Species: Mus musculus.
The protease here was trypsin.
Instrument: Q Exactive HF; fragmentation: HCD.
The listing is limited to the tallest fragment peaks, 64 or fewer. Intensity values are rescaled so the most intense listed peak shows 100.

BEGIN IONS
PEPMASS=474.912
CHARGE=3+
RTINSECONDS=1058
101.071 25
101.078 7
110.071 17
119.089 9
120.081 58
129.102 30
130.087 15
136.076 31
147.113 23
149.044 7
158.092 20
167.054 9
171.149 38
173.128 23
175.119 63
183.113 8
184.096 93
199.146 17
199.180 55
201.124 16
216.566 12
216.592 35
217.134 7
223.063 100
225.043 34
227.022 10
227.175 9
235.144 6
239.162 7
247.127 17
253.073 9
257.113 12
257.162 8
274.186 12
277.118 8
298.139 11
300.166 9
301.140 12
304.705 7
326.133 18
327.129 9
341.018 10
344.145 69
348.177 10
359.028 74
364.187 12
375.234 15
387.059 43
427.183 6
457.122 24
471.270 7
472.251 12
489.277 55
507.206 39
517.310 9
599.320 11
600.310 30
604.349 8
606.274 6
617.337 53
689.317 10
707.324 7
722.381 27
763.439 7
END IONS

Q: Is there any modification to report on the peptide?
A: Yes (succinylation on K2).

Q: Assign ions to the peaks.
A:
* 101.071 = imm(Q)
* 136.076 = imm(Y)
* 158.092 = y(1)-NH3
* 175.119 = y(1)
* 257.162 = y(2)-NH3
* 274.186 = y(2)
* 300.166 = y(5)-H2O++
* 326.133 = b(2)-H2O
* 344.145 = b(2)
* 364.187 = int(YVT)
* 375.234 = y(3)
* 471.270 = y(4)-H2O
* 472.251 = y(4)-NH3
* 489.277 = y(4)
* 507.206 = b(3)
* 599.320 = y(5)-H2O
* 600.310 = y(5)-NH3
* 606.274 = b(4)
* 617.337 = y(5)
* 689.317 = b(5)-H2O
* 707.324 = b(5)

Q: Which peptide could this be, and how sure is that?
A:
1. DK(succ)YVTVQNTVR (prob. 0.99)

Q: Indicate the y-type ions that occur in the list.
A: y1, y2, y3, y4 and y5.

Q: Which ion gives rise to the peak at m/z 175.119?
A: At m/z 175.119 the ion is y(1), which denotes the last residue (R), charge 1+.

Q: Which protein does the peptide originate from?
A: Acyl-coenzyme A thioesterase 9, mitochondrial (Acot9, Q9R0X4), residues 101 to 111 (other genes whose proteins hold it: 1).